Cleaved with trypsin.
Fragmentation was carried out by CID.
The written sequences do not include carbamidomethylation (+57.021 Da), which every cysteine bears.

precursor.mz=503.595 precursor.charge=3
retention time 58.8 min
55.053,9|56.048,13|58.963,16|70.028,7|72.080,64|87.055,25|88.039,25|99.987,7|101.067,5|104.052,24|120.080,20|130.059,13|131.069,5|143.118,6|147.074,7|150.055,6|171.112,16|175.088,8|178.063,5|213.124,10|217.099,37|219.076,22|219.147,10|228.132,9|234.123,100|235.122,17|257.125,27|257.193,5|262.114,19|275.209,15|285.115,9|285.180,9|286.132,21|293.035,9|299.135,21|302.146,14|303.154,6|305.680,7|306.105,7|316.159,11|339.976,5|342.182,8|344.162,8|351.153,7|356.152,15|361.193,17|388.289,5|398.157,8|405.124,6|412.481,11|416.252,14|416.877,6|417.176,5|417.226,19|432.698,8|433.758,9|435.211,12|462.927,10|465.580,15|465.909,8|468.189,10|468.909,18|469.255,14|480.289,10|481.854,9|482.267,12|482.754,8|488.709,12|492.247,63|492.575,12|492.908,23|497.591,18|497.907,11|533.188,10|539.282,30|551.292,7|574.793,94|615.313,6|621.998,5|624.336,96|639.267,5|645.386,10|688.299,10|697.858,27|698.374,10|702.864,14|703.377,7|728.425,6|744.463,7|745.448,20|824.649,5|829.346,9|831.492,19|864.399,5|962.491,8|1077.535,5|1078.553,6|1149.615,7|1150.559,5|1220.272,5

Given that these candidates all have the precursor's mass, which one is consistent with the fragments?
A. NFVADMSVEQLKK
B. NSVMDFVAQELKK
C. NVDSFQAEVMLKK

A - NFVADMSVEQLKK.

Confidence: almost certain, 99%
Annotation: imm. V 72.080, a1 87.055, imm. D 88.039, imm. M 104.052, imm. F 120.080, int. VA-CO 143.118, int. VA 171.112, a2 234.123, b2 262.114, y2 275.209, b3-NH3 344.162, b3 361.193, y3 388.289, y7^2+ 416.252, y12^3+ 465.580, precursor-H2O^3+ 497.591, y9^2+ 539.282, y10^2+ 574.793, y11^2+ 624.336, y5 645.386, y12^2+ 697.858, y6 744.463, y7 831.492, b8 864.399